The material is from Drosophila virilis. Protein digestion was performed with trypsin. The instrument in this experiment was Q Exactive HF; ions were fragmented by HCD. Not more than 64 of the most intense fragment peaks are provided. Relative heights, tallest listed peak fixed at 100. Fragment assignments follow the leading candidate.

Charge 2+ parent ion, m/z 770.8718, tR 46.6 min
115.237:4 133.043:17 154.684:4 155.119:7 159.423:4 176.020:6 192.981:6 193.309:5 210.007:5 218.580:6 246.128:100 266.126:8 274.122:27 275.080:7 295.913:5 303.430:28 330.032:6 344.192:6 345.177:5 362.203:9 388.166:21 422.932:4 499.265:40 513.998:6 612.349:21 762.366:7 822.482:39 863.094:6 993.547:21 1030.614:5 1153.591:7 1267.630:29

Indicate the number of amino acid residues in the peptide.
Peptide length = 13 residues.

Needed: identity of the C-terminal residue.
Residue: lysine (K).

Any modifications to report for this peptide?
Yes, modified as follows: carbamidomethylation on C1 and carbamidomethylation on C4.

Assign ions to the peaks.
y3: 362.203
y4: 499.265
y5: 612.349
y7: 822.482
y9: 993.547
y10: 1153.591
y11: 1267.630
b2: 274.122
b3: 388.166
y3-H2O: 344.192
y3-NH3: 345.177
a1: 133.043
a2: 246.128
precursor-NH3++: 762.366
int HQ: 266.126
int NC[+57.0215]: 275.080

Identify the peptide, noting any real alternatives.
C[+57.0215]INC[+57.0215]GNPILHQSK - very high